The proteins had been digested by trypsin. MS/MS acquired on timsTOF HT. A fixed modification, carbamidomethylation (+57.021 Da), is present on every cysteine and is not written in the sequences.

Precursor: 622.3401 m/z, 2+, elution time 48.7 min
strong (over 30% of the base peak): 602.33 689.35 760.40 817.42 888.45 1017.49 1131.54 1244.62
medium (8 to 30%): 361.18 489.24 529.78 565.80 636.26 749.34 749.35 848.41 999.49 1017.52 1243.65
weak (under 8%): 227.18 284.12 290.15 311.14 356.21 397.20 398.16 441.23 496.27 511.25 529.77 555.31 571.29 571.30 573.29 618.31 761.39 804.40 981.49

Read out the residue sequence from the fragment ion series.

The neutral mass of the precursor (m/z 622.3401, 2+) is 1242.666 Da.

Reading from the C-terminal end, the y series starts at water plus a proton (19.018):
y? 361.18: +342.16 = possibly R + W (order not shown)
y? 489.24: +128.06 = Q
y? 602.33: +113.09 = L/I
y? 689.35: +87.02 = S
y? 760.40: +71.05 = A
y? 817.42: +57.02 = G
y? 888.45: +71.03 = A
y? 1017.49: +129.04 = E
Delta (MH+ - last y): 226.18 = perhaps L/I + L/I

Series: b; read from: N-terminus; start: a proton (1.007):
b2 227.18: +226.17 = perhaps L/I + L/I
b? 555.31: +328.13 = a gap that this step does not resolve

Together the steps give <gap 226.17>EAGASLQ<gap 342.16>, with each open stretch written as its mass. Read L as L or I.

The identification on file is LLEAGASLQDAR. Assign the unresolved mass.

226.17 Da is LL, whose residues add up to 226.168.
342.16 Da is DAR, whose residues add up to 342.165.
The whole peptide comes to 1242.657 Da, against 1242.666 measured.

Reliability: 0.99
Peak assignments:
ion	m/z
y3	361.18
y4	489.24
y5	602.33
y6	689.35
y7	760.40
y8	817.42
y9	888.45
y10	1017.49
y11²⁺	565.80
b2	227.18
b6	555.31
y10-H2O	999.49
b10-NH3	981.49